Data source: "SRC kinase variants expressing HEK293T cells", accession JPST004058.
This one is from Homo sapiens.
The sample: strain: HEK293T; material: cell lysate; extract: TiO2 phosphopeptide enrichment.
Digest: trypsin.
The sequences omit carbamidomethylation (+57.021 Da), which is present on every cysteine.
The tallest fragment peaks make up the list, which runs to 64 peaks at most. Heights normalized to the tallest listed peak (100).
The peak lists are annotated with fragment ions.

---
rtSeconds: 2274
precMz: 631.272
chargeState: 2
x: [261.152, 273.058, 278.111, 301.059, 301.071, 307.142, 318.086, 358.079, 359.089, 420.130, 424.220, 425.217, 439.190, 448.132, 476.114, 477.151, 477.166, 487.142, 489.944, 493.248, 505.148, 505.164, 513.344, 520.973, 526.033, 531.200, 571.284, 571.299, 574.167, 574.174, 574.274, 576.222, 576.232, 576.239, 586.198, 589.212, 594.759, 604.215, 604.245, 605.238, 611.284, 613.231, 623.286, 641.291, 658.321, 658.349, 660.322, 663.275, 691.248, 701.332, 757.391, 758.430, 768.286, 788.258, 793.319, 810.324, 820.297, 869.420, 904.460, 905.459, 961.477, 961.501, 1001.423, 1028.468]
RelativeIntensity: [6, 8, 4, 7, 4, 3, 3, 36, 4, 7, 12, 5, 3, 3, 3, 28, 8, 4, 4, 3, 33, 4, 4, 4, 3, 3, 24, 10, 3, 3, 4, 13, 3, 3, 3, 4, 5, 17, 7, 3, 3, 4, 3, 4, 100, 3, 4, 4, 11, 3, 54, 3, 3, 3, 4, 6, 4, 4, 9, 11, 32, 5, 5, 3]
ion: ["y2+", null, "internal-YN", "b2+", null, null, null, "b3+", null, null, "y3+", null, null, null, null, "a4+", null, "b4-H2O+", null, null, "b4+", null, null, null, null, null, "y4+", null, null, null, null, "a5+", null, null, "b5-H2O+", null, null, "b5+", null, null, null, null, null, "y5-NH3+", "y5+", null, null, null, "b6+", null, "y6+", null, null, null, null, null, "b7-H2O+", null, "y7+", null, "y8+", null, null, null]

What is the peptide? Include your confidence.
1. GY[Phospho]GFVSFYNK | 0.99

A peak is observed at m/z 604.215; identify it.
That's b5+ at m/z 604.215, in other words the first 5 residues (GYGFV), charge 1+.